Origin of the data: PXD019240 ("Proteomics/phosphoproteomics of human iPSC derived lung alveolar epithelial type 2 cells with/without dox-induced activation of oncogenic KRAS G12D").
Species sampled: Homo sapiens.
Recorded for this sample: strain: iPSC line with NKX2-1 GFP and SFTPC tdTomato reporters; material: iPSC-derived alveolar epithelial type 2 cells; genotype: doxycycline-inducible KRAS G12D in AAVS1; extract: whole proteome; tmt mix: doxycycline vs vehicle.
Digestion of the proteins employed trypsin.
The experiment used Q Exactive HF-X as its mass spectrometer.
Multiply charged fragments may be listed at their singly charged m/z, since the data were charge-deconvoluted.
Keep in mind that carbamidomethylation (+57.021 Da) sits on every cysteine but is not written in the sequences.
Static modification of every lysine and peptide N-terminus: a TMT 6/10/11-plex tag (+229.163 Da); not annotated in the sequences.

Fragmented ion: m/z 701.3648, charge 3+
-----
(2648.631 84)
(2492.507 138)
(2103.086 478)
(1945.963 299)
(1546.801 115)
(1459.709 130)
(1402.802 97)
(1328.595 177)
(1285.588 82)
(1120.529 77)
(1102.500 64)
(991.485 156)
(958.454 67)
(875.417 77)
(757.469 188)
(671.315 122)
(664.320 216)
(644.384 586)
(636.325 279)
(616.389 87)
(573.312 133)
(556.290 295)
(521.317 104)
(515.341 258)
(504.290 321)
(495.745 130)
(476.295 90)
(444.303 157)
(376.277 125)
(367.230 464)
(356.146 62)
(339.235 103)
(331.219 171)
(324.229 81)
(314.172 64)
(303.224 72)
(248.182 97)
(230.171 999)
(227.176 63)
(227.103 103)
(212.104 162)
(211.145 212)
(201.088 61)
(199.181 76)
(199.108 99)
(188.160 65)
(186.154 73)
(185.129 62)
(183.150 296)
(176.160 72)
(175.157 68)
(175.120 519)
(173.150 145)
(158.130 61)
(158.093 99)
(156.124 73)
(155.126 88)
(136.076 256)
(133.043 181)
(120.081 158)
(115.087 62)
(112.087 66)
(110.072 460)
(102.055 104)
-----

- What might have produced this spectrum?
  1. TLAELPEEYRDFYAR - high, 99%

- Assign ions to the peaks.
  102.055 imm E, 112.087 imm R-NH3, 120.081 imm F, 136.076 imm Y, 158.093 y1-NH3, 175.120 y1, 230.171 tag ion, 303.224 a1, 314.172 int. LAE, 331.219 b1, 356.146 int. PEE, 444.303 b2, 495.745 y7++, 515.341 b3, 556.290 y4, 616.389 a4, 644.384 b4, 671.315 y5, 757.469 b5, 1102.500 y8-NH3, 1328.595 y10-NH3, 1546.801 b11